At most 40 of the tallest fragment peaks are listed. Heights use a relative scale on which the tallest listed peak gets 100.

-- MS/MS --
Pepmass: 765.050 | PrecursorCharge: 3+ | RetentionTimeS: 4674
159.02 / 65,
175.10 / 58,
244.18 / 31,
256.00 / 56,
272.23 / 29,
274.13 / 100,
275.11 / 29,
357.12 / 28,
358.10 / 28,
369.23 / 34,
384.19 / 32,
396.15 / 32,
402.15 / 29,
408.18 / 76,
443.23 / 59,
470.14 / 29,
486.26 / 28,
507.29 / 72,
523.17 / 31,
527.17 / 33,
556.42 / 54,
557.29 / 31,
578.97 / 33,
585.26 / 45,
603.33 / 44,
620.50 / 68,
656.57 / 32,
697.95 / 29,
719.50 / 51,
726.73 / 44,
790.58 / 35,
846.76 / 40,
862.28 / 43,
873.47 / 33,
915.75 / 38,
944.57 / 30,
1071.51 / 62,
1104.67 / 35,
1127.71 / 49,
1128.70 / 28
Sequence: DGTITAGSASQISDGAAAVIVM(+15.99)NK
Probability: 90%
Modified residues: oxidation on M22; Calculated monoisotopic mass: 2292.1267 Da; Bonds covered: 7 of 23
Ion assignments: 274.13 is b3; 369.23 is b4-H2O; 408.18 is y3; 507.29 is y4; 620.50 is y5; 719.50 is y6; 790.58 is y7; 1104.67 is y11

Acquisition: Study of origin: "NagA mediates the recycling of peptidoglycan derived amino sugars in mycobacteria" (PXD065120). Sample origin: Mycolicibacterium smegmatis. Recorded for this sample: material: whole cells; medium: Middlebrook 7H9; time: mid-exponential phase (OD600 0.8); genotype: nagA deletion mutant. Proteins were digested with trypsin. MS instrument: Orbitrap Fusion. The fragment scans are low resolution (about ±0.5 m/z).